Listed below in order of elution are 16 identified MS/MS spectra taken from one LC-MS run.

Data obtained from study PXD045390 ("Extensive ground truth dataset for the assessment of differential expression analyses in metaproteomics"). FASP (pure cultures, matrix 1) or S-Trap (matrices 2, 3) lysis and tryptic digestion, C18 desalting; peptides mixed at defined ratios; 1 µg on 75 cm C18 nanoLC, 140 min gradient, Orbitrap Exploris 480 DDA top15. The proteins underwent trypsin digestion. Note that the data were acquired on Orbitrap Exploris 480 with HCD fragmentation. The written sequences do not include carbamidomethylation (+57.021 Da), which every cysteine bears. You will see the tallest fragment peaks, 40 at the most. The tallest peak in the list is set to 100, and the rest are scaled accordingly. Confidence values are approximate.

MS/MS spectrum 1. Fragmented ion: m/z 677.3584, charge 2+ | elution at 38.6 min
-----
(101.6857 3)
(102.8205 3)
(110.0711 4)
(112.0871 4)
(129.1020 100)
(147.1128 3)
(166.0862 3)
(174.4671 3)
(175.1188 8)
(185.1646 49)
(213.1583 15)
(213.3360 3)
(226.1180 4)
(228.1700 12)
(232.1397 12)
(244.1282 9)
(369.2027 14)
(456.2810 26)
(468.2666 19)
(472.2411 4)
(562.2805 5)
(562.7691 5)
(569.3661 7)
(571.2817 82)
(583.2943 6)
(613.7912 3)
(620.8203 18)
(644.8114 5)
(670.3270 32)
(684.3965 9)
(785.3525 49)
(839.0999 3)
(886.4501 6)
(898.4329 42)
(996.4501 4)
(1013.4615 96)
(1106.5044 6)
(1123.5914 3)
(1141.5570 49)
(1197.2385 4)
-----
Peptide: IVKDIDSDVHGR (confident)
Formula: C57H96N18O20
Backbone bonds with an ion: 11 of 11
Observed mass: 1352.702 Da
Marked peaks:
ion	m/z
H immonium	110.0711
R-NH3 immonium	112.0871
y1	175.1188
a2	185.1646
b2	213.1583
int. VK	228.1700
y2	232.1397
int. KD	244.1282
y3	369.2027
b4	456.2810
y4	468.2666
int. KDID	472.2411
y10-H2O++	562.2805
y10-NH3++	562.7691
b5	569.3661
y10++	571.2817
y5	583.2943
y11++	620.8203
y6	670.3270
b6	684.3965
y7	785.3525
b8	886.4501
y8	898.4329
y9	1013.4615
y10	1141.5570

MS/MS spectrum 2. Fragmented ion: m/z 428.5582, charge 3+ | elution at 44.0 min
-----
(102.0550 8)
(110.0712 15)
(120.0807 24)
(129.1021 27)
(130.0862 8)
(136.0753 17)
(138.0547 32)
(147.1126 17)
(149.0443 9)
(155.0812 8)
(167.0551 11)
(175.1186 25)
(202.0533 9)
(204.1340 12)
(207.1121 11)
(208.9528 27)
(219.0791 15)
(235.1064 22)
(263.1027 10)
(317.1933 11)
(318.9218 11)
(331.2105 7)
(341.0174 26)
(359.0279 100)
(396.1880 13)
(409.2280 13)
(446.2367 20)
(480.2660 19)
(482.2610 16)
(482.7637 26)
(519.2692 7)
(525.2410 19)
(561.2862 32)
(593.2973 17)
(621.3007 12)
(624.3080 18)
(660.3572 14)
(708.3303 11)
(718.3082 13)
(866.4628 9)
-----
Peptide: TSHAQVVDELGK (probable)
Formula: C54H90N16O20
Backbone bonds with an ion: 5 of 11
Observed mass: 1282.653 Da
Marked peaks:
ion	m/z
E immonium	102.0550
H immonium	110.0712
y1-H2O	129.1021
y1-NH3	130.0862
y1	147.1126
y2	204.1340
b5	525.2410
y5	561.2862
b6	624.3080
y6	660.3572

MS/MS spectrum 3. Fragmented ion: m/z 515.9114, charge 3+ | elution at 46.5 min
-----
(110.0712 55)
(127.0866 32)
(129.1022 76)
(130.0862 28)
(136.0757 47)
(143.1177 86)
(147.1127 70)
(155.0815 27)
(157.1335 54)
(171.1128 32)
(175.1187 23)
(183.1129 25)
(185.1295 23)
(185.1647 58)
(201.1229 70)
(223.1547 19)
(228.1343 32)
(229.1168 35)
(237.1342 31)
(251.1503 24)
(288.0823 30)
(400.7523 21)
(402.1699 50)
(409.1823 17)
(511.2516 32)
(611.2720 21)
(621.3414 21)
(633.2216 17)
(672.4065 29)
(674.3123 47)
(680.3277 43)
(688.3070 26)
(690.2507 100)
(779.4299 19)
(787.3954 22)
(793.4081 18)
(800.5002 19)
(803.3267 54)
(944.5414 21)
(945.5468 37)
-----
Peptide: AVGPGSNSSGAHWYR (probable)
Formula: C67H96N22O21
Backbone bonds with an ion: 4 of 14
Observed mass: 1544.712 Da
Marked peaks:
ion	m/z
H immonium	110.0712
Y immonium	136.0757
a2	143.1177
b2	171.1128
y1	175.1187
b3	228.1343
y11++	611.2720
y13++	688.3070

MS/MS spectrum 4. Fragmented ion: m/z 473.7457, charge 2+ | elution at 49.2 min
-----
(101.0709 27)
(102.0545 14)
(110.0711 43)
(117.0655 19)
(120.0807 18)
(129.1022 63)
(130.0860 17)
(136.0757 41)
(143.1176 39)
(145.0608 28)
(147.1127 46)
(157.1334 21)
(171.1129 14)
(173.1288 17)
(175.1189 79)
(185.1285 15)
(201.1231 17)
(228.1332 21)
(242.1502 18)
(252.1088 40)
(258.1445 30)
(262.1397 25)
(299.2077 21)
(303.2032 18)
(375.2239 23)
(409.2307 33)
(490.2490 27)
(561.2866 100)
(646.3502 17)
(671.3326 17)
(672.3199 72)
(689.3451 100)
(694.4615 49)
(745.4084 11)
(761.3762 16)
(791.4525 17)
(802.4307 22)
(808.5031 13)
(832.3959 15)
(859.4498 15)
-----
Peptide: SGLQADLDK (confident)
Formula: C39H67N11O16
Backbone bonds with an ion: 8 of 8
Observed mass: 945.477 Da
Marked peaks:
ion	m/z
Q immonium	101.0709
a2	117.0655
y1-H2O	129.1022
y1-NH3	130.0860
int. GL-CO	143.1176
b2	145.0608
y1	147.1127
int. GL	171.1129
int. LQ	242.1502
b3	258.1445
y2	262.1397
y3	375.2239
y4	490.2490
y5	561.2866
y6-H2O	671.3326
y6-NH3	672.3199
y6	689.3451
y7	802.4307
y8	859.4498

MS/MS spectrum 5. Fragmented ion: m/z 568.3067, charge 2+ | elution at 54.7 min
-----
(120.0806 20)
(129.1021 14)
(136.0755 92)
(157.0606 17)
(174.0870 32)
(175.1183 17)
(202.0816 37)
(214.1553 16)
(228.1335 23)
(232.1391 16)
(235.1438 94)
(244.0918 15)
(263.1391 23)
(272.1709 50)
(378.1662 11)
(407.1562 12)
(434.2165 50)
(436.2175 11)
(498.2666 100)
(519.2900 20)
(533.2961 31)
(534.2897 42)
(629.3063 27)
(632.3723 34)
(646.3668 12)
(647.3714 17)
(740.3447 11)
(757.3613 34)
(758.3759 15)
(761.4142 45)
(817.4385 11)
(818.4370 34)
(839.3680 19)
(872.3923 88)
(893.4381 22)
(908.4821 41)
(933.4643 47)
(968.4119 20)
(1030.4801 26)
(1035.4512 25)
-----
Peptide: AGVFEITDRK (probable)
Formula: C50H82N14O16
Backbone bonds with an ion: 4 of 9
Observed mass: 1134.599 Da
Marked peaks:
ion	m/z
F immonium	120.0806
y1-H2O	129.1021
b3	228.1335
y4	519.2900
y5	632.3723
y6	761.4142
y7	908.4821

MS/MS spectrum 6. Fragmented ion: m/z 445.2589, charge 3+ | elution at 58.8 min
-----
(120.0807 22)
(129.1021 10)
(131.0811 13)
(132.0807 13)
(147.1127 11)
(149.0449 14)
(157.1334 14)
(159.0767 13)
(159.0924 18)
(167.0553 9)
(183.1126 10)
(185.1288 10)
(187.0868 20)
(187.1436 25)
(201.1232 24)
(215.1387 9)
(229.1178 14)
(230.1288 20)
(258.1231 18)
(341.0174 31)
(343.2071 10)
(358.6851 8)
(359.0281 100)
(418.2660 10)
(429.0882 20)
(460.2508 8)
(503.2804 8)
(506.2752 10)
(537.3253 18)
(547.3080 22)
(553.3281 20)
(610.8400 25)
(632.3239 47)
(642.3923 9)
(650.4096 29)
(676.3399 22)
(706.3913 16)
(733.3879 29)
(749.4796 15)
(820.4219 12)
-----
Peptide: LDGADLVLHRPK (confident)
Formula: C59H100N18O17
Backbone bonds with an ion: 6 of 11
Observed mass: 1332.755 Da
Marked peaks:
ion	m/z
y1-H2O	129.1021
y1	147.1127
a2	201.1232
b2	229.1178
y4	537.3253
y10++	553.3281
y11++	610.8400
y5	650.4096
y6	749.4796
Probably mixed in: ASWETLGK (2+, m/z 446.23): b2 159.0767, y4 418.2660, y5 547.3080, y6 733.3879, y7 820.4219

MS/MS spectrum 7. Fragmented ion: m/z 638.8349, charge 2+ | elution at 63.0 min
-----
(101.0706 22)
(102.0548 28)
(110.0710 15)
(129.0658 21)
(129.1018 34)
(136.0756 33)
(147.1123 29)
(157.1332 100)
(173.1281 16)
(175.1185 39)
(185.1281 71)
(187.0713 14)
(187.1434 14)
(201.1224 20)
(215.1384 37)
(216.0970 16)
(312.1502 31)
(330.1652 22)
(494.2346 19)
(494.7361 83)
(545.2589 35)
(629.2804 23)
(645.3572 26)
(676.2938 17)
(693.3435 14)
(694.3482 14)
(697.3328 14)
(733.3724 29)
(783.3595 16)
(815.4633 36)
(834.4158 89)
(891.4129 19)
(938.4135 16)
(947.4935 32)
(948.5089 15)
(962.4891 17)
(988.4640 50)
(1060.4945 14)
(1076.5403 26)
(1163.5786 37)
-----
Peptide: ISEITAEVTGEK (confident)
Formula: C54H93N13O22
Backbone bonds with an ion: 6 of 11
Observed mass: 1275.655 Da
Marked peaks:
ion	m/z
E immonium	102.0548
y1-H2O	129.1018
y1	147.1123
a2	173.1281
b2	201.1224
b3-H2O	312.1502
b3	330.1652
y7	733.3724
y8	834.4158
y9	947.4935
y10	1076.5403
y11	1163.5786

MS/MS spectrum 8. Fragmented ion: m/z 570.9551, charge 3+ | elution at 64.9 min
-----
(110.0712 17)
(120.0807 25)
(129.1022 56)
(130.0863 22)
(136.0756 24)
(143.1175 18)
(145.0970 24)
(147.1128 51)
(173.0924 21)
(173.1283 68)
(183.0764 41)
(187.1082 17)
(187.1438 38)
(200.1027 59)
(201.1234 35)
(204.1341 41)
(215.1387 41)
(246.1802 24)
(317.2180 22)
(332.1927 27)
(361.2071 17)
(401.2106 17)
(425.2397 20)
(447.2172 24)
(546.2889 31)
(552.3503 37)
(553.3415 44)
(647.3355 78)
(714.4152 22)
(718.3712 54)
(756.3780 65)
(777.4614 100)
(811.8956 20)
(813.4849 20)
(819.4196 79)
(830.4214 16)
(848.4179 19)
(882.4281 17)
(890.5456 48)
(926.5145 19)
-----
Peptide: AQAVEHNLECIEIGK (probable)
Formula: C72H119N21O25S
Backbone bonds with an ion: 5 of 14
Observed mass: 1709.843 Da
Marked peaks:
ion	m/z
H immonium	110.0712
y1-H2O	129.1022
y1-NH3	130.0863
y1	147.1128
b2-NH3	183.0764
y2-NH3	187.1082
b2	200.1027
y2	204.1341
y3	317.2180
y13++	756.3780
y14-NH3++	811.8956
y7	848.4179
Probably mixed in: KPVQVPAGITATVDGQK (3+, m/z 570.32): y3 332.1927, y4 447.2172, y5 546.2889, b5 552.3503, y6 647.3355, y7 718.3712, b8 777.4614, y8 819.4196, b9 890.5456

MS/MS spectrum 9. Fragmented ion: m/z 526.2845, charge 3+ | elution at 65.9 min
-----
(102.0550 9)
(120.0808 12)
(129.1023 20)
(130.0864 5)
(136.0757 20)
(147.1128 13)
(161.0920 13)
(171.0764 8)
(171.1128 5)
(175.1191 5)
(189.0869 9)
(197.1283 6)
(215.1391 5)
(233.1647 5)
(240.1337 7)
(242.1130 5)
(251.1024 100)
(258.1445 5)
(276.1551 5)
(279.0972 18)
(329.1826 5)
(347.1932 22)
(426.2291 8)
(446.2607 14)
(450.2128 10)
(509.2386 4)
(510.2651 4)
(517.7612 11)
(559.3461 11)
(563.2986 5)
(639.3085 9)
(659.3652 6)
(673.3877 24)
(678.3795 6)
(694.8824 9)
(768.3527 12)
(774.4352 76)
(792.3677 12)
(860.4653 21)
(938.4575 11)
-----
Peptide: TSASLEKPSLIGMSR (probable)
Formula: C66H117N19O23S
Backbone bonds with an ion: 6 of 14
Observed mass: 1575.832 Da
Marked peaks:
ion	m/z
E immonium	102.0550
a2	161.0920
b2-H2O	171.0764
y1	175.1191
b2	189.0869
b3-H2O	242.1130
y4	450.2128
y5	563.2986
y12++	659.3652
y13++	694.8824
y8	860.4653
Probably mixed in: DYTNLVAEK (2+, m/z 526.77): y1 147.1128, y2 276.1551, b2 279.0972, y3 347.1932, y4 446.2607, y5 559.3461, y6 673.3877, y7 774.4352

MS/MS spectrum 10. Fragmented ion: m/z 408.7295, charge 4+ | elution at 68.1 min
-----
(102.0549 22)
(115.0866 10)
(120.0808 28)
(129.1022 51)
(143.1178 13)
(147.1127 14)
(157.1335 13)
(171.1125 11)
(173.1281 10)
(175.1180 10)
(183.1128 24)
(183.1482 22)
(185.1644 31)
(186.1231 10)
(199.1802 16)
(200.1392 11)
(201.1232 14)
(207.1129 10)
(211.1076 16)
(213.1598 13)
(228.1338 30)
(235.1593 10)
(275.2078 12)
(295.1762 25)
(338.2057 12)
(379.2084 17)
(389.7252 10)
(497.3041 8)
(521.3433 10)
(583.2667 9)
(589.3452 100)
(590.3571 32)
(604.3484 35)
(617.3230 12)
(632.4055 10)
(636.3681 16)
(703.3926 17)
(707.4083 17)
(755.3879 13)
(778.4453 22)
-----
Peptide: TGKPIEEVAADFVKK (confident)
Formula: C74H122N18O23
Backbone bonds with an ion: 8 of 14
Observed mass: 1630.889 Da
Marked peaks:
ion	m/z
E immonium	102.0549
F immonium	120.0808
y1-H2O	129.1022
y1	147.1127
y2	275.2078
y10+++	379.2084
y7++	389.7252
b5	497.3041
y4	521.3433
y5	636.3681
y6	707.4083
b7	755.3879
y7	778.4453

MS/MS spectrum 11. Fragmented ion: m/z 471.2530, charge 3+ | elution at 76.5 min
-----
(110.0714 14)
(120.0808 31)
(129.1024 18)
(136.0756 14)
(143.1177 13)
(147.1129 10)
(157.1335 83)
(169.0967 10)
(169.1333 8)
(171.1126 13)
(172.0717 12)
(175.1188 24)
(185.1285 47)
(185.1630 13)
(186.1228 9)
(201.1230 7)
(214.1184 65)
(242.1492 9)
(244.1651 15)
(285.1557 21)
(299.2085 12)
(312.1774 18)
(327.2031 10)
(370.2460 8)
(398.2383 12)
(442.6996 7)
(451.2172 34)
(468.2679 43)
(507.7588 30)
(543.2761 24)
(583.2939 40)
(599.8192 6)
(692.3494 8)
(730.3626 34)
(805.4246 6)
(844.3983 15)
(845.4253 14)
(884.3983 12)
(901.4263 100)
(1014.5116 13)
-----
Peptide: GGVIAIGNFDGVHR (confident)
Formula: C62H98N20O18
Backbone bonds with an ion: 10 of 13
Observed mass: 1410.737 Da
Marked peaks:
ion	m/z
H immonium	110.0714
F immonium	120.0808
int. IG-CO	143.1177
int. IA-CO	157.1335
int. IG	171.1126
int. GN	172.0717
y1	175.1188
int. IA	185.1285
a3	186.1228
b3	214.1184
int. AIG	242.1492
int. IGN	285.1557
a4	299.2085
y2	312.1774
b4	327.2031
a5	370.2460
b5	398.2383
y8-NH3++	442.6996
y8++	451.2172
y4	468.2679
y9++	507.7588
y10++	543.2761
y5	583.2939
y11++	599.8192
y6	730.3626
y7	844.3983
y8-NH3	884.3983
y8	901.4263
y9	1014.5116

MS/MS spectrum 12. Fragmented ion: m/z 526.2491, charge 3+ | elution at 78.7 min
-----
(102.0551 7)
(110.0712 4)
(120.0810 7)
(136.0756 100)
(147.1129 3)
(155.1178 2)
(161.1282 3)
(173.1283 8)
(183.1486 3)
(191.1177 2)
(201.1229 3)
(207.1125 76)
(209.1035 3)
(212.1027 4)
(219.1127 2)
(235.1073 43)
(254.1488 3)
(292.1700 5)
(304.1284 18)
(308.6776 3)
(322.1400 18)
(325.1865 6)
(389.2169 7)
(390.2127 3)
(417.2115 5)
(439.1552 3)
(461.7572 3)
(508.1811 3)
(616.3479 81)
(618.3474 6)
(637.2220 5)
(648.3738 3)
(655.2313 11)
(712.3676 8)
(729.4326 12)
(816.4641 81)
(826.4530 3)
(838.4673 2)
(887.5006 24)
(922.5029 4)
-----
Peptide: HADDSEPLSM[+15.9949]LAFK (probable)
Formula: C68H105N17O24S
Backbone bonds with an ion: 5 of 13
Observed mass: 1575.725 Da
Marked peaks:
ion	m/z
E immonium	102.0551
H immonium	110.0712
F immonium	120.0810
y1	147.1129
b2	209.1035
b4	439.1552
y8++	461.7572
b5-H2O	508.1811
b6-H2O	637.2220
y6-CH4SO	648.3738
b6	655.2313
y6	712.3676
y8	922.5029

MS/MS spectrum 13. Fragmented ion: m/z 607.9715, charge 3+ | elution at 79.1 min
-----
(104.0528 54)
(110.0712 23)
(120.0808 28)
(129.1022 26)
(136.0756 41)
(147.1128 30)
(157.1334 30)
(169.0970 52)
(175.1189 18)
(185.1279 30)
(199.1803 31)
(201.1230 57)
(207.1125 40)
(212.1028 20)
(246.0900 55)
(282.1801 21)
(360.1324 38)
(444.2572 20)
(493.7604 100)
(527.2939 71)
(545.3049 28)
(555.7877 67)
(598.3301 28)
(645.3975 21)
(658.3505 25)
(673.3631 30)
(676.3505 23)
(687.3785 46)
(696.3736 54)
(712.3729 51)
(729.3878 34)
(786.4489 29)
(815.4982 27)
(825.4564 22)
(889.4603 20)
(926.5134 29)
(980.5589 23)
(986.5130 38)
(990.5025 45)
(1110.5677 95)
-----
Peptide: MNNAPAIPFHAGPELSR (probable)
Formula: C80H124N24O23S
Backbone bonds with an ion: 7 of 16
Observed mass: 1820.893 Da
Marked peaks:
ion	m/z
M immonium	104.0528
H immonium	110.0712
F immonium	120.0808
y1	175.1189
b2	246.0900
int. PAI	282.1801
b3	360.1324
y10++	555.7877
y6	658.3505
y13++	696.3736
y7	729.3878
y10	1110.5677
Probably mixed in: LLGM[+15.9949]IQTPATR (2+, m/z 608.84): y4 444.2572, y5 545.3049, y6 673.3631, y7 786.4489, y9 990.5025

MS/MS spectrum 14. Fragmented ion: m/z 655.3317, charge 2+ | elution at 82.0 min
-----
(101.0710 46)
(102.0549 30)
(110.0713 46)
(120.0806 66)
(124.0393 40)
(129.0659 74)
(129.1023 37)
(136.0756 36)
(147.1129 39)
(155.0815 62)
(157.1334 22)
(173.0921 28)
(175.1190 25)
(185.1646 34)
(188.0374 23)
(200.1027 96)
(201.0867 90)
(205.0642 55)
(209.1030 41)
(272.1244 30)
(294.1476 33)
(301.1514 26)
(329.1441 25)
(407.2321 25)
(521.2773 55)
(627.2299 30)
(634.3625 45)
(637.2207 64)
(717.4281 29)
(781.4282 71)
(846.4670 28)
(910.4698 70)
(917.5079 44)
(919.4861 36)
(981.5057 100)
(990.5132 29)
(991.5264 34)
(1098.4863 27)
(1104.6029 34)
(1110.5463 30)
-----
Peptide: GAAEAEFLNLM[+15.9949]K (probable)
Formula: C57H92N14O19S
Backbone bonds with an ion: 10 of 11
Observed mass: 1308.649 Da
Marked peaks:
ion	m/z
a2	101.0710
E immonium	102.0549
F immonium	120.0806
b2	129.0659
y1-H2O	129.1023
y1	147.1129
int. AE-CO	173.0921
b3	200.1027
int. AE	201.0867
int. AAE	272.1244
y2	294.1476
a4	301.1514
b4	329.1441
y3	407.2321
y4	521.2773
y5	634.3625
y6-CH4SO	717.4281
y6	781.4282
y7-CH4SO	846.4670
y7	910.4698
y8-CH4SO	917.5079
y8	981.5057
y9	1110.5463

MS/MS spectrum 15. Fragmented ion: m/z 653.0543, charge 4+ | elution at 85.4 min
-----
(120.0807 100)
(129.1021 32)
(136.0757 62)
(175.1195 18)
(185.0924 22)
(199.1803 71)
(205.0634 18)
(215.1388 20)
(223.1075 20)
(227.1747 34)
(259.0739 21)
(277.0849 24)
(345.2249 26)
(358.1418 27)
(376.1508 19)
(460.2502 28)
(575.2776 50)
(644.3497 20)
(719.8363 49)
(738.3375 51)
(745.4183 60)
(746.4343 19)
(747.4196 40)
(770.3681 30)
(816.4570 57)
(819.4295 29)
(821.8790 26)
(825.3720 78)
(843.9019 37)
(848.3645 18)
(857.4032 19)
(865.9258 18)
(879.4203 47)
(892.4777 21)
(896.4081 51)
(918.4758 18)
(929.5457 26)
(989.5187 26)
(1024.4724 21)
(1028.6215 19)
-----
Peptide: LKDVHDAGLMNEDFGAASYDDGLR (probable)
Formula: C111H169N31O40S
Backbone bonds with an ion: 10 of 23
Observed mass: 2608.188 Da
Marked peaks:
ion	m/z
F immonium	120.0807
Y immonium	136.0757
y1	175.1195
y3	345.2249
y4	460.2502
y5	575.2776
b13++	719.8363
y6	738.3375
b15++	821.8790
y7	825.3720
b16++	857.4032
y8	896.4081
y10	1024.4724

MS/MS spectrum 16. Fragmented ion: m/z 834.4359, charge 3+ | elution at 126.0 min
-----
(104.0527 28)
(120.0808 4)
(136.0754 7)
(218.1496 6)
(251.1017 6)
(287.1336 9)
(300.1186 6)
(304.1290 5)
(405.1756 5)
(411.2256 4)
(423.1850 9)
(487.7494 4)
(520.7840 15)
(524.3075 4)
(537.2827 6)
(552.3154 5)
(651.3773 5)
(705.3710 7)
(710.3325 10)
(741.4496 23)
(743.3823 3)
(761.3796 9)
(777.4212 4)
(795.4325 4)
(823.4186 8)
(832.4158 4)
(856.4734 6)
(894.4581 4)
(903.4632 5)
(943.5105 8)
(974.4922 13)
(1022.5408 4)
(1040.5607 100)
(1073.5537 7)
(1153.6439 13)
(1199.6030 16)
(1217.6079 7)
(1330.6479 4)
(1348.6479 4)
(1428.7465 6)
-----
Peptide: YSATPAGIAAAVGSMLPSDPEALIAK (confident)
Formula: C111H181N27O36S
Backbone bonds with an ion: 14 of 25
Organism: Rhizobium johnstonii
Observed mass: 2500.286 Da
Marked peaks:
ion	m/z
M immonium	104.0527
Y immonium	136.0754
y2	218.1496
b2	251.1017
int. PSD	300.1186
b3-H2O	304.1290
b4-H2O	405.1756
int. PEAL	411.2256
b4	423.1850
y10++	520.7840
int. PEALI	524.3075
y7	741.4496
b8-H2O	743.3823
b8	761.3796
b9	832.4158
y8	856.4734
b10	903.4632
y9	943.5105
b11	974.4922
y10-H2O	1022.5408
y10	1040.5607
b12	1073.5537
y11	1153.6439
b14-H2O	1199.6030
b14	1217.6079
b15-H2O	1330.6479
b15	1348.6479
y14	1428.7465